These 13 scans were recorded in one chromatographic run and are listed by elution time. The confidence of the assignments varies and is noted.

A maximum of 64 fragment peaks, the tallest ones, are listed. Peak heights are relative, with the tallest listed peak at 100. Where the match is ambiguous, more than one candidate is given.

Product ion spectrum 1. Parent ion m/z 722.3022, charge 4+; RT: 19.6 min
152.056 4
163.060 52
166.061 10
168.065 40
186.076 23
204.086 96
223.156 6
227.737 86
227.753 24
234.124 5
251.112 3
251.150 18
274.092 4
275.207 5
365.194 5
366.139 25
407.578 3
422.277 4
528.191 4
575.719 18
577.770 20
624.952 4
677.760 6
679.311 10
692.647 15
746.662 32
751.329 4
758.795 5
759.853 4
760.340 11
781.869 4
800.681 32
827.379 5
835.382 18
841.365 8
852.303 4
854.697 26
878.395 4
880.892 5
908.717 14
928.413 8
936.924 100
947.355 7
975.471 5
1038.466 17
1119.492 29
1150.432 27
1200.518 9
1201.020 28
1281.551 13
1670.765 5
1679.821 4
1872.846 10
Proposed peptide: LHNDN[Glycan:HexNAc2Hex5]TTC[Carbamidomethyl]YEFKK (0.90)
Interpreted peaks:
152.056 4 ?
163.060 52 ?
166.061 10 ?
168.065 40 ox HexNAc-2H2O
186.076 23 ox HexNAc-H2O
204.086 96 ox HexNAc
223.156 6 a2
227.737 86 ?
227.753 24 ?
234.124 5 ?
251.112 3 ?
251.150 18 b2
274.092 4 ?
275.207 5 y2
365.194 5 b3
366.139 25 ox HexHexNAc
407.578 3 ?
422.277 4 y3
528.191 4 ox Hex2HexNAc
575.719 18 ?
577.770 20 ?
624.952 4 Y1^3
677.760 6 ?
679.311 10 ?
692.647 15 Y2^3
746.662 32 Y3^3
751.329 4 ?
758.795 5 ?
759.853 4 ?
760.340 11 ?
781.869 4 ?
800.681 32 Y4^3
827.379 5 ?
835.382 18 Y0^2
841.365 8 ?
852.303 4 ?
854.697 26 Y5^3
878.395 4 ?
880.892 5 ?
908.717 14 ?
928.413 8 ?
936.924 100 Y1^2
947.355 7 ?
975.471 5 y7
1038.466 17 Y2^2
1119.492 29 Y3^2
1150.432 27 ?
1200.518 9 Y4^2
1201.020 28 ?
1281.551 13 Y5^2
1670.765 5 ?
1679.821 4 ?
1872.846 10 Y1

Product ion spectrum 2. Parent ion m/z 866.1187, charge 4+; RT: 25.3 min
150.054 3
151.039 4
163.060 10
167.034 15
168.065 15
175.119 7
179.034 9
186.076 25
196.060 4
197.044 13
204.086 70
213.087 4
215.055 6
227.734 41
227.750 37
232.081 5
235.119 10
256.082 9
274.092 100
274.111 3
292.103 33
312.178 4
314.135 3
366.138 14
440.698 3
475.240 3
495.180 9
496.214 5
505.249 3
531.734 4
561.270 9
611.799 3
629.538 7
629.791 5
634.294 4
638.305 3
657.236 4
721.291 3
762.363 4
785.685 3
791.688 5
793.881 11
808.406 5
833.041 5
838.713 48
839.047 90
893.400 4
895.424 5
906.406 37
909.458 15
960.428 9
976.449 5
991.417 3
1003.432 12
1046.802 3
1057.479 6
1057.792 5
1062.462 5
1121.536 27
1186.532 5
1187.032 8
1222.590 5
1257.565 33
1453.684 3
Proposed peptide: AAPHQEDNQATETPDTGLYYHR, carrying O-linked sugar of composition HexNAc1Hex1NeuAc2 (+947.323 Da) at an undetermined site (0.90)
Interpreted peaks:
150.054 3 ?
151.039 4 ?
163.060 10 ?
167.034 15 ?
168.065 15 ox HexNAc-2H2O
175.119 7 y1
179.034 9 ?
186.076 25 ox HexNAc-H2O
196.060 4 ?
197.044 13 ?
204.086 70 ox HexNAc
213.087 4 int(PD)
215.055 6 ?
227.734 41 ?
227.750 37 ?
232.081 5 ?
235.119 10 int(PH)
256.082 9 ?
274.092 100 ox NeuAc-H2O
274.111 3 ?
292.103 33 ox NeuAc
312.178 4 y2
314.135 3 int(TPD)
366.138 14 ox HexHexNAc
440.698 3 ?
475.240 3 y3
495.180 9 ?
496.214 5 b9^2
505.249 3 b5
531.734 4 b10^2
561.270 9 y9^2
611.799 3 y10^2
629.538 7 ?
629.791 5 ?
634.294 4 b6
638.305 3 y4
657.236 4 ox HexHexNAcNeuAc
721.291 3 int(PHQEDN)
762.363 4 y13^2
785.685 3 ?
791.688 5 ?
793.881 11 ?
808.406 5 y6
833.041 5 ?
838.713 48 Y0^3
839.047 90 Y0^3+i
893.400 4 ?
895.424 5 ?
906.406 37 Y1^3
909.458 15 y7
960.428 9 ?
976.449 5 ?
991.417 3 b9
1003.432 12 ?
1046.802 3 ?
1057.479 6 ?
1057.792 5 ?
1062.462 5 b10
1121.536 27 y9
1186.532 5 y20^2
1187.032 8 y20^2+i
1222.590 5 y10
1257.565 33 Y0^2
1453.684 3 ?

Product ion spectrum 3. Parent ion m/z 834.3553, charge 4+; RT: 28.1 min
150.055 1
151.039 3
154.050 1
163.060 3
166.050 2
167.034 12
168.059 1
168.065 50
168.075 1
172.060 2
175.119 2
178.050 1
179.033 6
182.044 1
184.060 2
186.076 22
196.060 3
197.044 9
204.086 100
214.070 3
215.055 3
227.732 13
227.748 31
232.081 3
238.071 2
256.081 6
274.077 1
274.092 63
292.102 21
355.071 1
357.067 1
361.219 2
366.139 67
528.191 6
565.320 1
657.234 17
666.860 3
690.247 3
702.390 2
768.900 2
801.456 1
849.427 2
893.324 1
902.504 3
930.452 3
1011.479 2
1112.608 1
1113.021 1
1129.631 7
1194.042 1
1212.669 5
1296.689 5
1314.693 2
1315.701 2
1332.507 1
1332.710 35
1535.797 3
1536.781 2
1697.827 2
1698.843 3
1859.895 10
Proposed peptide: N[Glycan:HexNAc4Hex5NeuAc2]LTVQVNSVR (0.90)
Interpreted peaks:
150.055 1 ?
151.039 3 ?
154.050 1 ?
163.060 3 ?
166.050 2 ?
167.034 12 ?
168.059 1 ?
168.065 50 ox HexNAc-2H2O
168.075 1 ?
172.060 2 ?
175.119 2 y1
178.050 1 ?
179.033 6 ?
182.044 1 ?
184.060 2 ?
186.076 22 ox HexNAc-H2O
196.060 3 ?
197.044 9 ?
204.086 100 ox HexNAc
214.070 3 ?
215.055 3 ?
227.732 13 ?
227.748 31 ?
232.081 3 ?
238.071 2 ?
256.081 6 ?
274.077 1 ?
274.092 63 ox NeuAc-H2O
292.102 21 ox NeuAc
355.071 1 ?
357.067 1 ?
361.219 2 y3
366.139 67 ox HexHexNAc
528.191 6 ox Hex2HexNAc
565.320 1 Y0^2
657.234 17 ox HexHexNAcNeuAc
666.860 3 Y1^2
690.247 3 ?
702.390 2 y6
768.900 2 ?
801.456 1 y7
849.427 2 Y3^2
893.324 1 ?
902.504 3 y8
930.452 3 Y4^2
1011.479 2 Y5^2
1112.608 1 ?
1113.021 1 ?
1129.631 7 Y0
1194.042 1 ?
1212.669 5 ?
1296.689 5 ?
1314.693 2 ?
1315.701 2 ?
1332.507 1 ?
1332.710 35 Y1
1535.797 3 Y2
1536.781 2 ?
1697.827 2 Y3
1698.843 3 Y3+i
1859.895 10 Y4

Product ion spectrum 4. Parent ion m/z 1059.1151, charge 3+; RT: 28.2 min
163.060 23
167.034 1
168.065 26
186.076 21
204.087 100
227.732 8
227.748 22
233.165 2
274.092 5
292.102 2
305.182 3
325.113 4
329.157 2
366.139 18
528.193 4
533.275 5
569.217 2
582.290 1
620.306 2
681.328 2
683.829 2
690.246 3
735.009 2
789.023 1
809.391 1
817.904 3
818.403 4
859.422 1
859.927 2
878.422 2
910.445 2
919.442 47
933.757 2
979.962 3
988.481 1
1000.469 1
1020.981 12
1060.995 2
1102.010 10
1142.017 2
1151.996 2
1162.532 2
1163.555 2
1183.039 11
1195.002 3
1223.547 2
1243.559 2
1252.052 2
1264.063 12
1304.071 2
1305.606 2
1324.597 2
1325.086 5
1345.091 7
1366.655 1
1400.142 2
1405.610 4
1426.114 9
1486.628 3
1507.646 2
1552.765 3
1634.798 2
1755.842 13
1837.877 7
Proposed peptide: RGDLNINM[Oxidation]TSPMGTK with an N-glycan of about 1525 Da, composition not settled (0.90)
Interpreted peaks:
163.060 23 ?
167.034 1 ?
168.065 26 ox HexNAc-2H2O
186.076 21 ox HexNAc-H2O
204.087 100 ox HexNAc
227.732 8 ?
227.748 22 ?
233.165 2 ?
274.092 5 ?
292.102 2 ?
305.182 3 y3
325.113 4 ?
329.157 2 b3
366.139 18 ox HexHexNAc
528.193 4 ox Hex2HexNAc
533.275 5 y5
569.217 2 ?
582.290 1 ?
620.306 2 y6
681.328 2 ?
683.829 2 ?
690.246 3 ?
735.009 2 Y2+Fuc^3
789.023 1 ?
809.391 1 ?
817.904 3 ?
818.403 4 ?
859.422 1 ?
859.927 2 ?
878.422 2 ?
910.445 2 ?
919.442 47 ?
933.757 2 ?
979.962 3 ?
988.481 1 ?
1000.469 1 Y1+Fuc^2
1020.981 12 ?
1060.995 2 ?
1102.010 10 Y2+Fuc^2
1142.017 2 ?
1151.996 2 ?
1162.532 2 ?
1163.555 2 ?
1183.039 11 ?
1195.002 3 ?
1223.547 2 ?
1243.559 2 ?
1252.052 2 ?
1264.063 12 ?
1304.071 2 ?
1305.606 2 y12-NH3
1324.597 2 ?
1325.086 5 ?
1345.091 7 ?
1366.655 1 ?
1400.142 2 ?
1405.610 4 ?
1426.114 9 ?
1486.628 3 ?
1507.646 2 ?
1552.765 3 ?
1634.798 2 ?
1755.842 13 ?
1837.877 7 ?

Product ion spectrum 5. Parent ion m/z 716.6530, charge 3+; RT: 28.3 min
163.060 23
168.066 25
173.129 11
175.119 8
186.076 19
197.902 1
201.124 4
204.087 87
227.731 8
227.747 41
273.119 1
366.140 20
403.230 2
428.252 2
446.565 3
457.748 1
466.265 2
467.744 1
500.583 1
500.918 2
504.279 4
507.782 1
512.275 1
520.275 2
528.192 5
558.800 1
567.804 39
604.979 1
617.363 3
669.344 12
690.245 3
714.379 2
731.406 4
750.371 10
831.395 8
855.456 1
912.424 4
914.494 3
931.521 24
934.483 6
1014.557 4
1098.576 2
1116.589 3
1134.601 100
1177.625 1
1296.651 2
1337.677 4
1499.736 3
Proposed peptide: SIN[Glycan:HexNAc2Hex5]LTLDR (0.90)
Interpreted peaks:
163.060 23 ?
168.066 25 ox HexNAc-2H2O
173.129 11 a2
175.119 8 y1
186.076 19 ox HexNAc-H2O
197.902 1 ?
201.124 4 b2
204.087 87 ox HexNAc
227.731 8 ?
227.747 41 ?
273.119 1 y2-NH3
366.140 20 ox HexHexNAc
403.230 2 y3
428.252 2 b4
446.565 3 Y2^3
457.748 1 ?
466.265 2 Y0^2
467.744 1 ?
500.583 1 Y3^3
500.918 2 Y3^3+i
504.279 4 y4
507.782 1 ?
512.275 1 b5-NH3
520.275 2 ?
528.192 5 ox Hex2HexNAc
558.800 1 ?
567.804 39 Y1^2
604.979 1 ?
617.363 3 y5
669.344 12 Y2^2
690.245 3 ?
714.379 2 y6-NH3
731.406 4 y6
750.371 10 Y3^2
831.395 8 Y4^2
855.456 1 ?
912.424 4 Y5^2
914.494 3 ?
931.521 24 Y0
934.483 6 ?
1014.557 4 ?
1098.576 2 ?
1116.589 3 ?
1134.601 100 Y1
1177.625 1 ?
1296.651 2 ?
1337.677 4 Y2
1499.736 3 Y3

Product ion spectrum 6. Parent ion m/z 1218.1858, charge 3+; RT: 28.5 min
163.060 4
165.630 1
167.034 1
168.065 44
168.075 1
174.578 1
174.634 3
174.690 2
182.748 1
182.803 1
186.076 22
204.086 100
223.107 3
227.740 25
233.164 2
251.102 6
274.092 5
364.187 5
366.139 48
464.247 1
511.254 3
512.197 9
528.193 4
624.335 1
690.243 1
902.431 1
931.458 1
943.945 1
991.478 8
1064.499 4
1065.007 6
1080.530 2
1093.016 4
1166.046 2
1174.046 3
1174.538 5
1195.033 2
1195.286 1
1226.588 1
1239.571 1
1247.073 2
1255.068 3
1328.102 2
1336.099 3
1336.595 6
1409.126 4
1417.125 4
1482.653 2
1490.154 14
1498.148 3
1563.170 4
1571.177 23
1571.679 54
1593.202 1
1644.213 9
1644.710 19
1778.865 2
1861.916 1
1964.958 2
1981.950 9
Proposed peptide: SYIFIYDGNKNSTTR plus an N-glycan near 1874 Da; its composition is open (0.90)
Interpreted peaks:
163.060 4 ?
165.630 1 ?
167.034 1 ?
168.065 44 ox HexNAc-2H2O
168.075 1 ?
174.578 1 ?
174.634 3 ?
174.690 2 ?
182.748 1 ?
182.803 1 ?
186.076 22 ox HexNAc-H2O
204.086 100 ox HexNAc
223.107 3 a2
227.740 25 ?
233.164 2 ?
251.102 6 b2
274.092 5 ?
364.187 5 b3
366.139 48 ox HexHexNAc
464.247 1 y4
511.254 3 b4
512.197 9 ox HexHexNAcFuc
528.193 4 ox Hex2HexNAc
624.335 1 b5
690.243 1 ?
902.431 1 b7
931.458 1 ?
943.945 1 ?
991.478 8 Y1^2
1064.499 4 Y1+Fuc^2
1065.007 6 Y1+Fuc^2+i
1080.530 2 ?
1093.016 4 Y2^2
1166.046 2 Y2+Fuc^2
1174.046 3 Y3^2
1174.538 5 Y3^2+i
1195.033 2 ?
1195.286 1 ?
1226.588 1 ?
1239.571 1 ?
1247.073 2 ?
1255.068 3 Y4^2
1328.102 2 ?
1336.099 3 Y5^2
1336.595 6 Y5^2+i
1409.126 4 ?
1417.125 4 ?
1482.653 2 ?
1490.154 14 ?
1498.148 3 ?
1563.170 4 ?
1571.177 23 ?
1571.679 54 ?
1593.202 1 ?
1644.213 9 ?
1644.710 19 ?
1778.865 2 Y0
1861.916 1 ?
1964.958 2 ?
1981.950 9 Y1

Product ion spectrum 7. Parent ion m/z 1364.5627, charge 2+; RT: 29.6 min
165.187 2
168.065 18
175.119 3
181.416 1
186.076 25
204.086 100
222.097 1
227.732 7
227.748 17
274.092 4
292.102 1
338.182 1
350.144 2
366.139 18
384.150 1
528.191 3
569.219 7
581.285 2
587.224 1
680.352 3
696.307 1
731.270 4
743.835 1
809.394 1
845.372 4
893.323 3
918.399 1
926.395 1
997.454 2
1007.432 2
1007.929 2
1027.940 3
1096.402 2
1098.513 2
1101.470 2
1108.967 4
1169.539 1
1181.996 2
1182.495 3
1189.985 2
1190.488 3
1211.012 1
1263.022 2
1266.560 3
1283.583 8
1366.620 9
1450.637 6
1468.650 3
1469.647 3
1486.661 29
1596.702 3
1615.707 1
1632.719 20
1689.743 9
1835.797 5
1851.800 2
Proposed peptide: NATGMEVGWYR carrying about 1445 Da of N-glycan of unsettled composition (0.90)
Interpreted peaks:
165.187 2 ?
168.065 18 ox HexNAc-2H2O
175.119 3 y1
181.416 1 ?
186.076 25 ox HexNAc-H2O
204.086 100 ox HexNAc
222.097 1 ?
227.732 7 ?
227.748 17 ?
274.092 4 ?
292.102 1 ?
338.182 1 y2
350.144 2 ?
366.139 18 ox HexHexNAc
384.150 1 ?
528.191 3 ox Hex2HexNAc
569.219 7 ?
581.285 2 y4
587.224 1 ?
680.352 3 y5
696.307 1 ?
731.270 4 ?
743.835 1 Y1^2
809.394 1 y6
845.372 4 Y2^2
893.323 3 ?
918.399 1 Y2+Fuc^2
926.395 1 Y3^2
997.454 2 y8
1007.432 2 Y4^2
1007.929 2 Y4^2+i
1027.940 3 ?
1096.402 2 ?
1098.513 2 y9
1101.470 2 ?
1108.967 4 ?
1169.539 1 y10
1181.996 2 ?
1182.495 3 ?
1189.985 2 ?
1190.488 3 ?
1211.012 1 ?
1263.022 2 ?
1266.560 3 ?
1283.583 8 Y0
1366.620 9 ?
1450.637 6 ?
1468.650 3 ?
1469.647 3 ?
1486.661 29 Y1
1596.702 3 ?
1615.707 1 ?
1632.719 20 Y1+Fuc
1689.743 9 Y2
1835.797 5 Y2+Fuc
1851.800 2 Y3

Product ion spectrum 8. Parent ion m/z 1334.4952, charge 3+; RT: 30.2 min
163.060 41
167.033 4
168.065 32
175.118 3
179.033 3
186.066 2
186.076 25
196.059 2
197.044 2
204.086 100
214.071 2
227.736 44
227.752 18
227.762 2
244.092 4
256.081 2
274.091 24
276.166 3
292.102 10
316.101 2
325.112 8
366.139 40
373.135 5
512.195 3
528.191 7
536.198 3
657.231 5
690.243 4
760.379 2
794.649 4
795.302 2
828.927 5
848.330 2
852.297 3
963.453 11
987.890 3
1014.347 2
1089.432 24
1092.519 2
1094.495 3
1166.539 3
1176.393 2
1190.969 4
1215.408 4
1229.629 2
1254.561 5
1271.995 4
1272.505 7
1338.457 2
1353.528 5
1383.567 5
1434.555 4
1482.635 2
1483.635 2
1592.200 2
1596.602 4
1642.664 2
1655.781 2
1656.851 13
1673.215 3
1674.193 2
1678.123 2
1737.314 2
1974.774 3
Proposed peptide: DQEYC[Carbamidomethyl]VC[Carbamidomethyl]EMPC[Carbamidomethyl]NLTR, glycosylated (about 2027 Da of glycan, composition uncertain) (0.90)
Interpreted peaks:
163.060 41 ?
167.033 4 ?
168.065 32 ox HexNAc-2H2O
175.118 3 y1
179.033 3 ?
186.066 2 ?
186.076 25 ox HexNAc-H2O
196.059 2 ?
197.044 2 ?
204.086 100 ox HexNAc
214.071 2 ?
227.736 44 ?
227.752 18 ?
227.762 2 ?
244.092 4 b2
256.081 2 ?
274.091 24 ?
276.166 3 y2
292.102 10 ?
316.101 2 ?
325.112 8 ?
366.139 40 ox HexHexNAc
373.135 5 b3
512.195 3 ?
528.191 7 ox Hex2HexNAc
536.198 3 b4
657.231 5 ?
690.243 4 ?
760.379 2 y6
794.649 4 ?
795.302 2 b6
828.927 5 ?
848.330 2 Y3^3
852.297 3 ?
963.453 11 ?
987.890 3 Y0^2
1014.347 2 ?
1089.432 24 Y1^2
1092.519 2 ?
1094.495 3 ?
1166.539 3 ?
1176.393 2 ?
1190.969 4 Y2^2
1215.408 4 b9
1229.629 2 ?
1254.561 5 ?
1271.995 4 Y3^2
1272.505 7 Y3^2+i
1338.457 2 ?
1353.528 5 ?
1383.567 5 ?
1434.555 4 ?
1482.635 2 ?
1483.635 2 ?
1592.200 2 ?
1596.602 4 ?
1642.664 2 ?
1655.781 2 ?
1656.851 13 ?
1673.215 3 ?
1674.193 2 ?
1678.123 2 ?
1737.314 2 ?
1974.774 3 Y0

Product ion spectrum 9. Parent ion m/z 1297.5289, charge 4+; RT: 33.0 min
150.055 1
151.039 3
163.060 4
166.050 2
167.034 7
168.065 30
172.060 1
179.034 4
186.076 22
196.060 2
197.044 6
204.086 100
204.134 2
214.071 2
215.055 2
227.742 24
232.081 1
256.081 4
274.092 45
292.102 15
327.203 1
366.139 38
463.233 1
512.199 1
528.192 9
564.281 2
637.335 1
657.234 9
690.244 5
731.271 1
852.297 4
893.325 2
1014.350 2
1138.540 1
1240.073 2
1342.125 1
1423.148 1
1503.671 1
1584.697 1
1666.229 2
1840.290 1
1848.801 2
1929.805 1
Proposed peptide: VINFYAGANQSMNVTC[Carbamidomethyl]VGK plus an N-glycan of composition HexNAc6Hex9Fuc1NeuAc1 (+3114.105 Da), site not determined (0.90)
Interpreted peaks:
150.055 1 ?
151.039 3 ?
163.060 4 ?
166.050 2 ?
167.034 7 ?
168.065 30 ox HexNAc-2H2O
172.060 1 ?
179.034 4 ?
186.076 22 ox HexNAc-H2O
196.060 2 ?
197.044 6 ?
204.086 100 ox HexNAc
204.134 2 y2
214.071 2 ?
215.055 2 ?
227.742 24 ?
232.081 1 ?
256.081 4 ?
274.092 45 ox NeuAc-H2O
292.102 15 ox NeuAc
327.203 1 b3
366.139 38 ox HexHexNAc
463.233 1 y4
512.199 1 ox HexHexNAcFuc
528.192 9 ox Hex2HexNAc
564.281 2 y5
637.335 1 b5
657.234 9 ox HexHexNAcNeuAc
690.244 5 ?
731.271 1 ?
852.297 4 ?
893.325 2 ?
1014.350 2 ?
1138.540 1 Y1^2
1240.073 2 Y2^2
1342.125 1 ?
1423.148 1 ?
1503.671 1 ?
1584.697 1 ?
1666.229 2 ?
1840.290 1 ?
1848.801 2 ?
1929.805 1 ?

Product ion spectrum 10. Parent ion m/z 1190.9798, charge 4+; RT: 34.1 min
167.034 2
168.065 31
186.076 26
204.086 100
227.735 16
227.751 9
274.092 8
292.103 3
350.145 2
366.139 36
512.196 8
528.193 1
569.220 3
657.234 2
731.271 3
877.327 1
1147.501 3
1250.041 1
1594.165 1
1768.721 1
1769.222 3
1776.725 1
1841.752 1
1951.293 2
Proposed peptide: unidentified

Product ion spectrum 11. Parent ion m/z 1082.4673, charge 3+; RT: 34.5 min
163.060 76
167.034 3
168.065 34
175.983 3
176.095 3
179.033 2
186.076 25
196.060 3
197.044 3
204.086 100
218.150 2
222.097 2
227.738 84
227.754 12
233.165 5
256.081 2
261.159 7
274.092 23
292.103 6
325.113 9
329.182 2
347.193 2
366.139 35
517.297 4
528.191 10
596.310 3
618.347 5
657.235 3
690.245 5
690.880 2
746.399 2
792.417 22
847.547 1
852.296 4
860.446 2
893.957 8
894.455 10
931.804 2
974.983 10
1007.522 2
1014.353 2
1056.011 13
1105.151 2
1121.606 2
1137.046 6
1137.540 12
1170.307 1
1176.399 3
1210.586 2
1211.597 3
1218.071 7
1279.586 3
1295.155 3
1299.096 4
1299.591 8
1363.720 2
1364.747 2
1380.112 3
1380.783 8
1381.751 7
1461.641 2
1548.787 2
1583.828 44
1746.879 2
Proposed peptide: IFIFNQTGIEAK plus an N-glycan near 1865 Da; its composition is open (0.90)
Interpreted peaks:
163.060 76 ?
167.034 3 ?
168.065 34 ox HexNAc-2H2O
175.983 3 ?
176.095 3 ?
179.033 2 ?
186.076 25 ox HexNAc-H2O
196.060 3 ?
197.044 3 ?
204.086 100 ox HexNAc
218.150 2 y2
222.097 2 ?
227.738 84 ?
227.754 12 ?
233.165 5 a2
256.081 2 ?
261.159 7 b2
274.092 23 ?
292.103 6 ?
325.113 9 ?
329.182 2 y3-H2O
347.193 2 y3
366.139 35 ox HexHexNAc
517.297 4 y5
528.191 10 ox Hex2HexNAc
596.310 3 Y2^3
618.347 5 y6
657.235 3 ?
690.245 5 ?
690.880 2 Y0^2
746.399 2 y7
792.417 22 Y1^2
847.547 1 ?
852.296 4 ?
860.446 2 y8
893.957 8 Y2^2
894.455 10 Y2^2+i
931.804 2 ?
974.983 10 Y3^2
1007.522 2 y9
1014.353 2 ?
1056.011 13 Y4^2
1105.151 2 ?
1121.606 2 ?
1137.046 6 Y5^2
1137.540 12 Y5^2+i
1170.307 1 ?
1176.399 3 ?
1210.586 2 ?
1211.597 3 ?
1218.071 7 ?
1279.586 3 ?
1295.155 3 ?
1299.096 4 ?
1299.591 8 ?
1363.720 2 ?
1364.747 2 ?
1380.112 3 ?
1380.783 8 ?
1381.751 7 ?
1461.641 2 ?
1548.787 2 ?
1583.828 44 Y1
1746.879 2 ?

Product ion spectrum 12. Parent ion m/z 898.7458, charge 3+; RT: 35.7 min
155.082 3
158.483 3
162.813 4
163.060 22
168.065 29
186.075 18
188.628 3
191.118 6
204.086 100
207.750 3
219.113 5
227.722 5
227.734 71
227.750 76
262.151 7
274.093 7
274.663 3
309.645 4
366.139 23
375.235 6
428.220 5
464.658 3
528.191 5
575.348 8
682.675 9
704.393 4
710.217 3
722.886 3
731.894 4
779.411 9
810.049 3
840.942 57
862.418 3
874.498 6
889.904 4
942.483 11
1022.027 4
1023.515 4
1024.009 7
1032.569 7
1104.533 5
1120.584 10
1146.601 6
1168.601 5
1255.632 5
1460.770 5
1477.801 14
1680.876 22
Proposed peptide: AFIN[Glycan:HexNAc2Hex5]GTGLETVISR (0.90)
Interpreted peaks:
155.082 3 ?
158.483 3 ?
162.813 4 ?
163.060 22 ?
168.065 29 ox HexNAc-2H2O
186.075 18 ox HexNAc-H2O
188.628 3 ?
191.118 6 a2
204.086 100 ox HexNAc
207.750 3 ?
219.113 5 b2
227.722 5 ?
227.734 71 ?
227.750 76 ?
262.151 7 y2
274.093 7 ?
274.663 3 ?
309.645 4 ?
366.139 23 ox HexHexNAc
375.235 6 y3
428.220 5 ?
464.658 3 ?
528.191 5 ox Hex2HexNAc
575.348 8 y5
682.675 9 Y3^3
704.393 4 y6
710.217 3 ?
722.886 3 ?
731.894 4 ?
779.411 9 ?
810.049 3 ?
840.942 57 Y1^2
862.418 3 ?
874.498 6 y8
889.904 4 ?
942.483 11 Y2^2
1022.027 4 ?
1023.515 4 Y3^2
1024.009 7 Y3^2+i
1032.569 7 y10
1104.533 5 Y4^2
1120.584 10 ?
1146.601 6 y11
1168.601 5 ?
1255.632 5 ?
1460.770 5 ?
1477.801 14 Y0
1680.876 22 Y1

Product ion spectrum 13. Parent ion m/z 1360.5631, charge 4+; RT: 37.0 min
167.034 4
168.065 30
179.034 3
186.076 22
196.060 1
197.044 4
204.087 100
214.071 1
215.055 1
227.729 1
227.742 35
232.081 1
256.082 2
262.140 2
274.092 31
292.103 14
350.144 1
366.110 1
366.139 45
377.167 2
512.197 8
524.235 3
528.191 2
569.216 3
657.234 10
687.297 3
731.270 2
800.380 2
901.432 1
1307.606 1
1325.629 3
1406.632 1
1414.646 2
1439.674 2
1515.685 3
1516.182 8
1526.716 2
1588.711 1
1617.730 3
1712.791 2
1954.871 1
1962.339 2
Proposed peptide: VDQNDNTSLQWSNPAQQTLYFDDK plus an N-glycan near 2612 Da; its composition is open (0.90)
Interpreted peaks:
167.034 4 ?
168.065 30 ox HexNAc-2H2O
179.034 3 ?
186.076 22 ox HexNAc-H2O
196.060 1 ?
197.044 4 ?
204.087 100 ox HexNAc
214.071 1 ?
215.055 1 ?
227.729 1 ?
227.742 35 ?
232.081 1 ?
256.082 2 ?
262.140 2 y2
274.092 31 ox NeuAc-H2O
292.103 14 ox NeuAc
350.144 1 ?
366.110 1 ?
366.139 45 ox HexHexNAc
377.167 2 y3
512.197 8 ox HexHexNAcFuc
524.235 3 y4
528.191 2 ox Hex2HexNAc
569.216 3 ?
657.234 10 ox HexHexNAcNeuAc
687.297 3 y5
731.270 2 ?
800.380 2 y6
901.432 1 y7
1307.606 1 ?
1325.629 3 y11
1406.632 1 ?
1414.646 2 ?
1439.674 2 y12
1515.685 3 Y1^2
1516.182 8 Y1^2+i
1526.716 2 y13
1588.711 1 Y1+Fuc^2
1617.730 3 ?
1712.791 2 y14
1954.871 1 ?
1962.339 2 ?

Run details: The proteins had been digested by trypsin. Peptide fragmentation: HCD.